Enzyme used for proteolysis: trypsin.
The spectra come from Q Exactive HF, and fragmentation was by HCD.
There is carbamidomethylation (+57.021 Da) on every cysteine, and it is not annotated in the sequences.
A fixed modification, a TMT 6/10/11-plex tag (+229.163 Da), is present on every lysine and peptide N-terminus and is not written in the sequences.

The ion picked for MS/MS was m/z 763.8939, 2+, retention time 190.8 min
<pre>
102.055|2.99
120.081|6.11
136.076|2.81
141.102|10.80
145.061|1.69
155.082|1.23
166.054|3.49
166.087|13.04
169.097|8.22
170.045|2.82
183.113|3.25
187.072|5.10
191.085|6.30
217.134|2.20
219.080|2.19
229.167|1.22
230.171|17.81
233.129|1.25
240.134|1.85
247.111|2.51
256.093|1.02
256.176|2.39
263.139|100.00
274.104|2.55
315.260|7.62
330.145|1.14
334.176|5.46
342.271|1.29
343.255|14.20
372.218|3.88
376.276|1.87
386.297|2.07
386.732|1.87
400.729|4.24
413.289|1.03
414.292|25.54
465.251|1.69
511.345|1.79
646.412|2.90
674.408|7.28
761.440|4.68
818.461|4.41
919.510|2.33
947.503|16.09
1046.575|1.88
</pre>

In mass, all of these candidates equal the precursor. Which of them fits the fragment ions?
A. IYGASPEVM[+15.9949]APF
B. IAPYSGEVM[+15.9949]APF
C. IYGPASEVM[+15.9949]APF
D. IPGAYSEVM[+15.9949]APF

IAPYSGEVM[+15.9949]APF, choice B. How many b and y ions does each candidate match? 7 for A, 11 for B, 7 for C and 7 for D.

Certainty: 0.99
Fragment matches: [(102.055, "imm E"), (120.081, "imm F"), (136.076, "imm Y"), (141.102, "internal-AP-28"), (145.061, "internal-SG"), (166.087, "y(1)"), (169.097, "internal-AP"), (187.072, "internal-GE"), (191.085, "internal-M[+15.9949]A-28"), (219.080, "internal-M[+15.9949]A"), (230.171, "intact tag"), (247.111, "internal-VM[+15.9949]"), (256.093, "internal-SGE-18"), (263.139, "y(2)"), (274.104, "internal-SGE"), (315.260, "a(1)"), (334.176, "y(3)"), (343.255, "b(1)"), (386.297, "a(2)"), (414.292, "b(2)"), (511.345, "b(3)"), (646.412, "a(4)"), (674.408, "b(4)"), (761.440, "b(5)"), (818.461, "b(6)"), (919.510, "a(7)"), (947.503, "b(7)"), (1046.575, "b(8)")]